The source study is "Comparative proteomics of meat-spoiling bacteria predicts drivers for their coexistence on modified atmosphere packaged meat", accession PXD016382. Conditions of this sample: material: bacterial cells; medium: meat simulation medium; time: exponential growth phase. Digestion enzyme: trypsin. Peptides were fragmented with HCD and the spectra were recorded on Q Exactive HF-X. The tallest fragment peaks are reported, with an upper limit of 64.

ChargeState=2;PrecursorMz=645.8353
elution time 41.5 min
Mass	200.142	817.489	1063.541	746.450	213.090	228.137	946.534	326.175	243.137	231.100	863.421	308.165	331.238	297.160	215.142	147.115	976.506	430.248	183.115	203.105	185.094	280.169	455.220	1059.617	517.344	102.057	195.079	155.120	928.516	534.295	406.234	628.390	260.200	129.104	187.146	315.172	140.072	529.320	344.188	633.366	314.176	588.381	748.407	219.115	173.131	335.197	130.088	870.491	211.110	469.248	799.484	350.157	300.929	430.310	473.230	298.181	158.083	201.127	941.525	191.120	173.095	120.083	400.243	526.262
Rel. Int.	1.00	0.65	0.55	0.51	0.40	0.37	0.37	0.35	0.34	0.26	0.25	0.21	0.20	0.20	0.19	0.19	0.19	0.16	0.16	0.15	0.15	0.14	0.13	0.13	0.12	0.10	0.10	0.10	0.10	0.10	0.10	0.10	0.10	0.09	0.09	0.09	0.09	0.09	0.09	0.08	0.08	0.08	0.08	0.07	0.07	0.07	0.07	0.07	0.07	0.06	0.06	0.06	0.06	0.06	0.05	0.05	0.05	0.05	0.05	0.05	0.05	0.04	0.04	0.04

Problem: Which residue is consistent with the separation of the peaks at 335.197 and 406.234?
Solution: The interval measures 71.037 and matches alanine (A), residue mass 71.037.

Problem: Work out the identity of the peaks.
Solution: 200.142 [a2], 1063.541 [y10], 228.137 [b2], 863.421 [y8], 297.160 [b3-H2O], 147.115 [y1], 976.506 [y9], 534.295 [y5], 406.234 [y4], 129.104 [y1-H2O], 315.172 [b3], 633.366 [y6], 335.197 [y3], 130.088 [y1-NH3], 211.110 [b2-NH3], 526.262 [b5-NH3]

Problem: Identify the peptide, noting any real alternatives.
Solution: NLSLDDVQASTK
Reliability: fairly high, 90%
Further peaks fit a co-eluting peptide: ETLEATGASVALK, 2+, precursor 645.36. Ions: 231.100 [b2], 260.200 [y2], 331.238 [y3], 344.188 [b3], 430.310 [y4], 473.230 [b4], 517.344 [y5], 588.381 [y6], 746.450 [y8], 817.489 [y9], 946.534 [y10], 1059.617 [y11]